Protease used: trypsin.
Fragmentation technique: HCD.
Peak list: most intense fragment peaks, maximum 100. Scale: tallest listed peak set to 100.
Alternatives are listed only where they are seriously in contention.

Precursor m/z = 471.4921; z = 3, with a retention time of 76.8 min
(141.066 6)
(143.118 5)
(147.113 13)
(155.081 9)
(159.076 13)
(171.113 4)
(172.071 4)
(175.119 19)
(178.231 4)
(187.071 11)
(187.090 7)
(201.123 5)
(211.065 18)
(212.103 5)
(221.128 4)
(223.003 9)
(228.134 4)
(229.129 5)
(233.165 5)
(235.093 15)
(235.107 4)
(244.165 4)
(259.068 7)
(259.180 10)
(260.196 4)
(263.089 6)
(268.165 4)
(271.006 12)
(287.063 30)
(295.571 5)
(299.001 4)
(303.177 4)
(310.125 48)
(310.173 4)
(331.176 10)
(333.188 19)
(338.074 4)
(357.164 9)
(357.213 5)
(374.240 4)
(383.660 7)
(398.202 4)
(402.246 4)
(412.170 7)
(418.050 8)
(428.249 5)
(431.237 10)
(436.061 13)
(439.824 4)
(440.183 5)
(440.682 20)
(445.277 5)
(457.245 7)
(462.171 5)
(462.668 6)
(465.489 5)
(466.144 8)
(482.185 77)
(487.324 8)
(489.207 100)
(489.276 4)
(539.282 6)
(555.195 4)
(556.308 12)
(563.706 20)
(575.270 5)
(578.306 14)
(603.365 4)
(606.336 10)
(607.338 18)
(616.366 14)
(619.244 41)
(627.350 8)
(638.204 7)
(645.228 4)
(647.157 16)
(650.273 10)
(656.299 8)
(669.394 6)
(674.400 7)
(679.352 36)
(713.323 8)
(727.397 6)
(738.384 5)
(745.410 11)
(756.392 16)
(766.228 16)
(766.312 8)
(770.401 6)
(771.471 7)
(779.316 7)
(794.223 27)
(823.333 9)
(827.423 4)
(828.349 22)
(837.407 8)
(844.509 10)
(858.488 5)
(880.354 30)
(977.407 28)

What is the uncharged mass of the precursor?
A neutral mass of 1411.454 Da follows from (m/z − 1.00728) × 3.

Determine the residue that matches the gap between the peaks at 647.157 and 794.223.
Spacing 147.066 -> phenylalanine (F), residue mass 147.068.

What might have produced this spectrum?
HC[Methylthio]C[Methylthio]PGGFHC[Methylthio]SAR
Confidence: secure, 99%
Other contenders: nothing close

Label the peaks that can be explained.
SA-H2O internal = 141.066, PG internal = 155.081, SA internal = 159.076, y(1) = 175.119, PGG internal = 212.103, y(2)-NH3 = 229.129, a(2) = 259.068, C[Methylthio]C[Methylthio]-CO internal = 271.006, b(2) = 287.063, b(5) 2+ = 295.571, C[Methylthio]C[Methylthio] internal = 299.001, y(5) 2+ = 310.125, y(3) = 333.188, y(6) 2+ = 383.660, y(7) 2+ = 412.170, b(3)-H2O = 418.050, b(3) = 436.061, y(8) 2+ = 440.682, parent-H2O 3+ = 465.489, b(8) 2+ = 466.144, y(4) = 482.185, y(9) 2+ = 489.207, y(10)-NH3 2+ = 555.195, y(10) 2+ = 563.706, y(5) = 619.244, y(11) 2+ = 638.204, PGGFHC[Methylthio] internal = 645.228, b(6) = 647.157, a(7) = 766.228, y(6) = 766.312, b(7) = 794.223, y(7) = 823.333, y(8) = 880.354, y(9) = 977.407

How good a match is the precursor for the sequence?
Compared with the calculated m/z (471.4918), the error amounts to +0.7 ppm.

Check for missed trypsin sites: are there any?
No missed sites.

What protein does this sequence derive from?
Progranulin (Grn, P28798), residues 553 to 564.

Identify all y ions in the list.
y1, y3, y4, y5, y6, y7, y8, y9, y10 and y11.